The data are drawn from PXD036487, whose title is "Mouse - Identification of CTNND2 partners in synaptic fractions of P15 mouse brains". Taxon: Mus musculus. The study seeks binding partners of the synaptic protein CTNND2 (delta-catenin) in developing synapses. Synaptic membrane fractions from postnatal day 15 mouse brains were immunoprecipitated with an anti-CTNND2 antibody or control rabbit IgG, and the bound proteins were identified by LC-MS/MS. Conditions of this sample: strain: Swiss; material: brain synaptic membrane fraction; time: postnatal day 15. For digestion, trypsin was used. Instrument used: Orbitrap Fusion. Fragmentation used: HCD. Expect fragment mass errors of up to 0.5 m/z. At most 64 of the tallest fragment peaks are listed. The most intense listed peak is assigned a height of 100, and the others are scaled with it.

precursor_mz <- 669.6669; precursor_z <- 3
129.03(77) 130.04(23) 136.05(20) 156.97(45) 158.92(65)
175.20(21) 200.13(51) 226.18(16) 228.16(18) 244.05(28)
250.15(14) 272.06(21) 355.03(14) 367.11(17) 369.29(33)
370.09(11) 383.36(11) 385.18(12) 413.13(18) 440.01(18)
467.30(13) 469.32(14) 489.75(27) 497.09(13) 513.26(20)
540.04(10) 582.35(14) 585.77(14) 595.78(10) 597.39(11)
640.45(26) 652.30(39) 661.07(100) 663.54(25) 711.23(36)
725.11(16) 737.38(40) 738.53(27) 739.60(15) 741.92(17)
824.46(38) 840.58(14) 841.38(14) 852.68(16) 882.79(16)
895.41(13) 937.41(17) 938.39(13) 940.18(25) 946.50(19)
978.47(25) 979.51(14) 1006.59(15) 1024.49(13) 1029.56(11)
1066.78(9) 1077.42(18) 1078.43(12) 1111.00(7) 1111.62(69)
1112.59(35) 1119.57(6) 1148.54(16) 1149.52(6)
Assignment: KNLDSTTVAVHGEEIYCK (near certain)
Theoretical neutral mass: 2005.9779 Da | Precursor mass error: +0.5 ppm | Bonds covered: 9 of 17 | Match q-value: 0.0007 | Measured neutral mass: 2005.979 Da
Matched peaks: 250.15 y2, 413.13 y3, 841.38 y7, 978.47 y8, 489.75 y8++, 1077.42 y9, 1148.54 y10, 513.26 y14+++, 882.79 y16++, 940.18 y17++, 1029.56 b10, 129.03 y1-H2O, 226.18 b2-NH3, 136.05 imm Y, 979.51 y8 iso1, 1078.43 y9 iso1, 1149.52 y10 iso1